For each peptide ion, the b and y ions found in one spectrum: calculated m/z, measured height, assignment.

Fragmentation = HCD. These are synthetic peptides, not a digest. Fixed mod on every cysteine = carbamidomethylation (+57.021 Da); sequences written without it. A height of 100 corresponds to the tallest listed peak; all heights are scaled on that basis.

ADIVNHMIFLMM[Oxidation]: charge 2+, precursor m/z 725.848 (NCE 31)
1285.643=7(b11+) 1154.603=30(b10+)
1041.519=45(b9+) 894.450=39(b8+)
781.366=39(b7+) 650.326=19(b6+)
557.246=8(y4+) 521.263=3(b9++)
513.267=2(b5+) 447.729=2(b8++)
410.178=10(y3+) 399.224=2(b4+)
300.155=5(b3+) 297.094=87(y2+)
187.071=1(b2+) 166.053=100(y1+)

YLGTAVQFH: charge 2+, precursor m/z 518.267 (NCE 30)
872.462=13(y8+) 759.378=100(y7+)
702.357=10(y6+) 601.309=18(y5+)
530.272=17(y4+) 506.261=1(b5+)
436.735=1(y8++) 435.224=1(b4+)
431.204=19(y3+) 351.682=1(y6++)
334.176=9(b3+) 303.145=41(y2+)
277.155=43(b2+) 156.077=25(y1+)

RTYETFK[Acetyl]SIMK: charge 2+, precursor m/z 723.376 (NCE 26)
1299.640=66(b10+) 1289.645=12(y10+)
1168.600=100(b9+) 1055.516=59(b8+)
968.484=36(b7+) 896.491=13(y7+)
798.378=24(b6+) 795.443=3(y6+)
651.310=11(b5+) 648.375=8(y5+)
584.803=7(b9++) 550.262=17(b4+)
528.261=34(b8++) 484.745=30(b7++)
478.269=21(y4+) 421.219=4(b3+)
391.237=14(y3+) 278.153=83(y2+)
147.113=48(y1+)

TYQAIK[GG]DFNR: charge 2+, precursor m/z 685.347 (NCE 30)
1105.575=53(y8+) 977.516=100(y7+)
906.479=56(y6+) 819.436=3(b6+)
793.395=70(y5+) 634.823=6(y9++)
577.298=3(b5+) 553.291=12(y8++)
551.257=32(y4+) 464.214=28(b4+)
453.743=6(y6++) 436.230=21(y3+)
397.201=5(y5++) 393.177=25(b3+)
289.162=7(y2+) 265.118=22(b2+)
175.119=8(y1+)

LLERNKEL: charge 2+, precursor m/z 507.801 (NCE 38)
901.510=88(y7+) 883.500=19(b7+)
788.426=100(y6+) 754.457=53(b6+)
659.383=21(y5+) 626.362=12(b5+)
512.319=5(b4+) 451.259=27(y7++)
442.253=52(b7++) 394.717=9(y6++)
227.175=25(b2+) 132.102=22(y1+)

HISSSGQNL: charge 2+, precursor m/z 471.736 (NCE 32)
811.369=25(b8+) 697.326=70(b7+)
569.268=45(b6+) 512.246=39(b5+)
425.214=17(b4+) 338.182=22(b3+)
285.138=3(b6++) 251.150=100(b2+)
246.145=29(y2+) 132.102=28(y1+)

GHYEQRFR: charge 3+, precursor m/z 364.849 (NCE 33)
449.730=100(y6++) 368.198=8(y5++)
358.151=6(b3+) 322.187=18(y2+)
303.677=37(y4++) 195.088=45(b2+)
175.119=16(y1+)

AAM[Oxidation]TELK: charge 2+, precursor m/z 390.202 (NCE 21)
708.360=27(y6+) 637.323=100(y5+)
633.291=2(b6+) 520.207=6(b5+)
490.287=36(y4+) 391.165=2(b4+)
389.239=3(y3+) 354.683=44(y6++)
319.165=24(y5++) 290.117=7(b3+)
260.197=17(y2+) 147.113=12(y1+)
143.081=52(b2+)

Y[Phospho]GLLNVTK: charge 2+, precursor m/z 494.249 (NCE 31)
744.461=60(y7+) 740.338=5(b6+)
687.440=34(y6+) 641.269=4(b5+)
574.356=100(y5+) 527.227=3(b4+)
461.272=80(y4+) 414.142=36(b3+)
347.229=28(y3+) 344.224=3(y6++)
301.058=38(b2+) 248.160=74(y2+)
147.113=29(y1+)

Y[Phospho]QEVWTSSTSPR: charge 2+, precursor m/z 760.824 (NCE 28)
1149.553=37(y10+) 1020.511=31(y9+)
921.442=100(y8+) 786.286=7(b5+)
735.363=55(y7+) 634.315=23(y6+)
600.207=13(b4+) 547.283=8(y5+)
501.138=34(b3+) 460.251=3(y4+)
372.096=55(b2+) 359.204=6(y3+)
272.172=7(y2+) 175.119=2(y1+)

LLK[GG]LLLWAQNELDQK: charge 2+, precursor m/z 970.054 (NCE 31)
1664.937=3(b13+) 1470.795=35(y12+)
1436.826=2(b11+) 1357.711=49(y11+)
1244.627=68(y10+) 1131.543=100(y9+)
1065.682=9(b8+) 994.645=23(b7+)
945.464=76(y8+) 913.512=7(y14++)
874.427=22(y7+) 856.970=27(y13++)
808.565=36(b6+) 746.368=21(y6+)
695.481=41(b5+) 632.325=7(y5+)
582.397=56(b4+) 503.282=10(y4+)
469.313=77(b3+) 390.198=17(y3+)
275.171=15(y2+) 227.175=5(b2+)
147.113=4(y1+)

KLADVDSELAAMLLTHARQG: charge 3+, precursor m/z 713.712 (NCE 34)
1281.710=5(y12+) 1244.619=12(b12+)
1168.625=20(y11+) 1113.579=25(b11+)
1097.588=25(y10+) 1042.542=13(b10+)
1026.551=28(y9+) 1006.018=5(y19++)
971.504=17(b9+) 968.520=3(b18++)
949.475=15(y18++) 913.957=7(y17++)
895.511=47(y8+) 858.420=33(b8+)
856.443=8(y16++) 806.909=7(y15++)
786.421=3(b15++) 782.427=79(y7+)
749.396=8(y14++) 729.378=5(b7+)
705.880=3(y13++) 669.343=100(y6+)
642.346=12(b6+) 641.358=5(y12++)
622.813=4(b12++) 584.816=5(y11++)
568.295=59(y5+) 557.293=20(b11++)
549.298=9(y10++) 527.319=8(b5+)
521.774=29(b10++) 513.779=11(y9++)
486.256=19(b9++) 448.259=9(y8++)
431.236=39(y4+) 429.714=4(b8++)
428.250=12(b4+) 391.717=15(y7++)
365.193=1(b7++) 360.199=19(y3+)
335.175=19(y6++) 313.223=12(b3+)
284.651=20(y5++) 242.186=13(b2+)
204.098=4(y2+)

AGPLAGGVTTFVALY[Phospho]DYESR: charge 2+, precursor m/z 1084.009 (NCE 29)
1828.815=24(y16+) 1757.778=68(y15+)
1700.757=25(y14+) 1643.735=8(y13+)
1544.667=89(y12+) 1443.619=44(y11+)
1342.572=41(y10+) 1195.503=49(y9+)
1096.435=100(y8+) 1071.583=15(b12+)
1025.398=26(y7+) 1019.980=23(y18++)
912.313=48(y6+) 825.446=6(b10+)
724.399=6(b9+) 669.284=8(y5+)
623.351=49(b8+) 554.257=24(y4+)
524.283=20(b7+) 467.261=15(b6+)
410.240=60(b5+) 391.194=6(y3+)
339.203=37(b4+) 262.151=25(y2+)
226.119=37(b3+) 175.119=6(y1+)

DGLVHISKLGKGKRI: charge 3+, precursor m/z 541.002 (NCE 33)
1099.731=5(y10+) 986.647=12(y9+)
850.478=5(b8+) 771.520=7(y7+)
722.383=2(b7+) 668.433=44(y12++)
658.436=23(y6+) 635.351=7(b6+)
618.899=100(y11++) 601.414=5(y5+)
574.843=7(b11++) 550.369=37(y10++)
522.267=9(b5+) 493.827=23(y9++)
482.285=2(b9++) 473.319=16(y4+)
386.264=9(y7++) 385.208=2(b4+)
329.722=12(y6++) 286.140=40(b3+)
173.056=5(b2+)